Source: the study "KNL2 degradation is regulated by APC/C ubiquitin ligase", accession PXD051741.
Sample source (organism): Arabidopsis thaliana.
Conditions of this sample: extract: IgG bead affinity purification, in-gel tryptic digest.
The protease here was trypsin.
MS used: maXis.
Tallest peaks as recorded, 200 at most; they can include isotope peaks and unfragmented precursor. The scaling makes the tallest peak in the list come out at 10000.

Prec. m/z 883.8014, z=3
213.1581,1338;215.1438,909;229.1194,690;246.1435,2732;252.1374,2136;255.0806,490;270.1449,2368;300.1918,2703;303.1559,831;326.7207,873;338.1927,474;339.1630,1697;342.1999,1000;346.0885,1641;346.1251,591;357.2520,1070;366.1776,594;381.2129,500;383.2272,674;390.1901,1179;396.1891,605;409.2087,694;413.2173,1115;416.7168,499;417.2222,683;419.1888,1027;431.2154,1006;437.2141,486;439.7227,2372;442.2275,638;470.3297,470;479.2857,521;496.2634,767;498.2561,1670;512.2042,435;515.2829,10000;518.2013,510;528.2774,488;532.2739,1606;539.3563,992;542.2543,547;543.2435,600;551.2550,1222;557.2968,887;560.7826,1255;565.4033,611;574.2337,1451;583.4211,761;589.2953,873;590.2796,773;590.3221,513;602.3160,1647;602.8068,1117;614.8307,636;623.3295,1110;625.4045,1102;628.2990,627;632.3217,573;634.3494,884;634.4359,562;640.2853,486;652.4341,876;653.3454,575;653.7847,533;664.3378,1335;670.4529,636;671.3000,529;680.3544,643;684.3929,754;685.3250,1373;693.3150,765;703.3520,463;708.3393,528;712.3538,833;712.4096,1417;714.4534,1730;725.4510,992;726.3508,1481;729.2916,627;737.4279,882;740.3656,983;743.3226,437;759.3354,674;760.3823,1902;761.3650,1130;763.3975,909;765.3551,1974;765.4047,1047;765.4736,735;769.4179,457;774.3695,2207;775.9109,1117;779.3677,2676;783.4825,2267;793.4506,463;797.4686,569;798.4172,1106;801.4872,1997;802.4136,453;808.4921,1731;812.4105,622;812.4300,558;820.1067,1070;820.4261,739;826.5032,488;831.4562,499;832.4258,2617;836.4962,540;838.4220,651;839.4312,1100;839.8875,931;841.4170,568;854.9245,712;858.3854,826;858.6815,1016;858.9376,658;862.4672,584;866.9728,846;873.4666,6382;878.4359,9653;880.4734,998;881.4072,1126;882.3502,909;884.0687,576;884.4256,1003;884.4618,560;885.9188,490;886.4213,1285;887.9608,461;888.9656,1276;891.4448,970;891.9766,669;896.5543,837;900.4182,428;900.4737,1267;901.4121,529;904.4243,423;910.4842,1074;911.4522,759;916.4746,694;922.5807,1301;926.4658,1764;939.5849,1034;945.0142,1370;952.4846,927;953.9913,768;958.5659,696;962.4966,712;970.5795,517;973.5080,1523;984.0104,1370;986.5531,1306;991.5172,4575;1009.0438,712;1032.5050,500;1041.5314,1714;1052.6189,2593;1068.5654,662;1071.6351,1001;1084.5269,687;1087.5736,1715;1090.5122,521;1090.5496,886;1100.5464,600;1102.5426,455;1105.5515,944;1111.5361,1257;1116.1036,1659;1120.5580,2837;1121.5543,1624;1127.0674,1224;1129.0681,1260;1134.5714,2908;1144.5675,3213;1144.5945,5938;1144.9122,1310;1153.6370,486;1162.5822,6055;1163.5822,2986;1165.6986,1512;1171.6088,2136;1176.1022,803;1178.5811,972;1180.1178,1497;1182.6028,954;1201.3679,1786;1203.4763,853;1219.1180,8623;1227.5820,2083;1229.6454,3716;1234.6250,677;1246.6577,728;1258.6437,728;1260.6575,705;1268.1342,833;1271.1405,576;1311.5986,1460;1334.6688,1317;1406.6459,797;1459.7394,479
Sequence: VIIGSVDLAANHDVMQIIEVLDER, 90%
Modified residues: none | Elemental formula: C115H193N31O38S | Monoisotopic mass: 2648.3844 Da | Explained intensity: 18% | Observed mass: 2648.382 Da | Residues the ladder does not order: V1-I2, G4-S5, V6-D7, A10-H12, M15-Q16, E19-V20, D22-R24
Labelled peaks: 1219.12 y(22) 2+, 873.47 y(7), 1162.58 y(21) 2+, 1229.65 b(23)-NH3 2+, 832.43 b(16) 2+, 760.38 y(6), 1116.10 b(21) 2+, 532.27 y(4), 213.16 b(2), 664.34 y(11)-NH3 2+, 986.55 y(8), 888.97 b(17) 2+, 623.33 y(10) 2+, 419.19 y(3), 342.20 int(IEV), 891.44 y(15) 2+, 1090.55 y(19) 2+, 684.39 b(7), 653.35 b(13) 2+, 797.47 b(8), 1032.51 y(18)-NH3 2+, 1459.74 y(12)